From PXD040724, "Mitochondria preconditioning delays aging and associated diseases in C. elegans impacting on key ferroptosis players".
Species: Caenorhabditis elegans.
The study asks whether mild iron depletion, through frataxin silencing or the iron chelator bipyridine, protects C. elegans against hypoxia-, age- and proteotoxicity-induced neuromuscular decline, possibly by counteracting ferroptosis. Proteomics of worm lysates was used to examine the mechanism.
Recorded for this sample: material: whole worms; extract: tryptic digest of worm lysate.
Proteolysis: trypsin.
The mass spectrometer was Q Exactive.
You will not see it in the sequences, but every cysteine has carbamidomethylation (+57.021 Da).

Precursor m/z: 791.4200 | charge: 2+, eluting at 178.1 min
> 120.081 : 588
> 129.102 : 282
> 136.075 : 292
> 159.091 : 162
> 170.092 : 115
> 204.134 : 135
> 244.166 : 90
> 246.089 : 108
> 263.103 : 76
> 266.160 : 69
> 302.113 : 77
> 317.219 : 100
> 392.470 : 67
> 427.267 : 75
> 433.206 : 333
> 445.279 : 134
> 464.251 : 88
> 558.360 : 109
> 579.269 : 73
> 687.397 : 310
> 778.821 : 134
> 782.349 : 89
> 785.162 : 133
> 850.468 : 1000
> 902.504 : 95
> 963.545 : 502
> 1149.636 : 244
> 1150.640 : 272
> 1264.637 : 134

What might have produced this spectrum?
  LGFDWLYEIQLGK	0.99

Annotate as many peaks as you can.
204.134 -> y2+, 317.219 -> y3+, 445.279 -> y4+, 558.360 -> y5+, 687.397 -> y6+, 850.468 -> y7+, 963.545 -> y8+, 1149.636 -> y9+, 1264.637 -> y10+, 433.206 -> b4+, 129.102 -> y1-H2O+, 427.267 -> y4-H2O+, 263.103 -> int. FD, 302.113 -> int. DW, 120.081 -> F immonium, 136.075 -> Y immonium, 159.091 -> W immonium, 1150.640 -> y9+ M+1